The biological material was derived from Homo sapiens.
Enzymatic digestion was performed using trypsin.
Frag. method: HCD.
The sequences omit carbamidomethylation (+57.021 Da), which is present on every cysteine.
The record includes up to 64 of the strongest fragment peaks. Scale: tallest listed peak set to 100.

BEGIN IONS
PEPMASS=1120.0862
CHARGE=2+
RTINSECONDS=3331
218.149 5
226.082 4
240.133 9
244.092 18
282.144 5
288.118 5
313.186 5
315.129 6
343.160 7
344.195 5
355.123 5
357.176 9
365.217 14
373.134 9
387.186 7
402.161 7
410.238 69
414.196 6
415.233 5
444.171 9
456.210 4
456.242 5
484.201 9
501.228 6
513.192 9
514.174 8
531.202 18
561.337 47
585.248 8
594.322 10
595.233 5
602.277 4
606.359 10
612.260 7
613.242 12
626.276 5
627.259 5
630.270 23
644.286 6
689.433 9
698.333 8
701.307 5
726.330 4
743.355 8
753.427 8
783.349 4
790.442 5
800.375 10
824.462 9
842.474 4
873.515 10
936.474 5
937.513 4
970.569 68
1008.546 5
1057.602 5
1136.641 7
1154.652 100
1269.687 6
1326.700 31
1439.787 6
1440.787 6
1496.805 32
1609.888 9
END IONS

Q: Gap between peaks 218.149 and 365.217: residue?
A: It works out to 147.068, which fits phenylalanine (F) (residue mass 147.068).

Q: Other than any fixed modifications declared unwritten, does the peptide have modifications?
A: None to report.

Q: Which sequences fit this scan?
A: VSAENEIGIGDPSPPSKPVFAK
Match confidence: 99%
Competing matches: none

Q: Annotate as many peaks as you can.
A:
218.149,y2 +AK
365.217,y3 +F
561.337,y5 +PV
689.433,y6 +K
873.515,y8 +PS
970.569,y9 +P
1057.602,y10 +S
1154.652,y11 +P
1269.687,y12 +D
1326.700,y13 +G
1439.787,y14 +I
1496.805,y15 +G
1609.888,y16 +I
387.186,b4
501.228,b5 +N
630.270,b6 +E
743.355,b7 +I
800.375,b8 +G
1136.641,y11-H2O
240.133,b3-H2O
484.201,b5-NH3
612.260,b6-H2O
613.242,b6-NH3
726.330,b7-NH3
783.349,b8-NH3
602.277,a6
226.082,EN-H2O internal
244.092,EN internal
282.144,PSP internal
288.118,SAE internal
313.186,PSK internal
315.129,AEN internal
343.160,GIGD internal
344.195,PVF internal
355.123,ENE-H2O internal
357.176,NEI internal
373.134,ENE internal
402.161,SAEN internal
410.238,PPSK internal
414.196,NEIG internal
415.233,PVFA internal
444.171,AENE internal
594.322,PSPPSK internal
606.359,PPSKPV internal
1440.787,y14 iso1

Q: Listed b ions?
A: b4, b5, b6, b7 and b8.

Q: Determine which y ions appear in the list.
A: y2, y3, y5, y6, y8, y9, y10, y11, y12, y13, y14, y15 and y16.

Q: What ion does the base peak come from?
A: m/z 1154.652 is due to y11, that is, the last 11 residues (PSPPSKPVFAK), charge 1+.